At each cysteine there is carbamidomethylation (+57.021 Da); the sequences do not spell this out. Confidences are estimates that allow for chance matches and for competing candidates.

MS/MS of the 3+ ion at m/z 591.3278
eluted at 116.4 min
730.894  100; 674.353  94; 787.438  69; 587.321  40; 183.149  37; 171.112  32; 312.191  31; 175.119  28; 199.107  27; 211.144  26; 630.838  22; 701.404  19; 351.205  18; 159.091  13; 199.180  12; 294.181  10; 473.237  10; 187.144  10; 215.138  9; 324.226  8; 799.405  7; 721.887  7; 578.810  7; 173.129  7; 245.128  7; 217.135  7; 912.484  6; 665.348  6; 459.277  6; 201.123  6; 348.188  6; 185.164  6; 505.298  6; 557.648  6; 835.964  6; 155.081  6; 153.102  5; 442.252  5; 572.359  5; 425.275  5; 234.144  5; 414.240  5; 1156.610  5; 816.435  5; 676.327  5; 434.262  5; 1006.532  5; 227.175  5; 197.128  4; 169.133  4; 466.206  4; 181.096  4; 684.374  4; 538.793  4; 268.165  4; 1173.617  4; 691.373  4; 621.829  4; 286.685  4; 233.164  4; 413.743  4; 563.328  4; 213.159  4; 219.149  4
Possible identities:
* TPLLSSPFLDEIAGRR, confident
Mass error: -0.7 ppm
Bonds covered: 12 of 15
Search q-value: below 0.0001
Protein match: Pyridoxal-phosphate dependent enzyme (SPOA0435, Q5LKE6)
Protein positions: 21-36
Measured neutral mass: 1770.962 Da
Explained peaks: 730.894 is y13^2+ | 674.353 is y12^2+ | 787.438 is y14^2+ | 587.321 is y10^2+ | 183.149 is internal-PL-CO | 171.112 is a2 | 312.191 is b3 | 175.119 is y1 | 199.107 is b2 | 211.144 is internal-PL | 630.838 is y11^2+ | 701.404 is y6 | 351.205 is y6^2+ | 199.180 is internal-LL-CO | 294.181 is b3-H2O | 473.237 is internal-PFLD | 324.226 is internal-PLL | 799.405 is y7-NH3 | 721.887 is y13-H2O^2+ | 578.810 is y10-NH3^2+ | 173.129 is internal-LS-CO | 245.128 is internal-PF | 217.135 is internal-PF-CO | 912.484 is y8-NH3 | 665.348 is y12-H2O^2+ | 459.277 is y4 | 201.123 is internal-LS | 557.648 is y15^3+ | 835.964 is y15^2+ | 442.252 is y4-NH3 | 572.359 is y5 | 425.275 is b4 | 1156.610 is y10-NH3 | 816.435 is y7 | 227.175 is internal-LL | 181.096 is b2-H2O | 684.374 is y6-NH3 | 538.793 is y9^2+ | 621.829 is y11-H2O^2+ | 286.685 is y5^2+

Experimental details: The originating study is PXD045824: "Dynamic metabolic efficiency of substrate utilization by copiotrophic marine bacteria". Species in the dataset: Alteromonas macleodii and Ruegeria pomeroyi DSS-3. Sample details: strain: DSS-3; material: cells; medium: acetate. Digestion: trypsin. Tandem mass spectra were obtained on Orbitrap Fusion.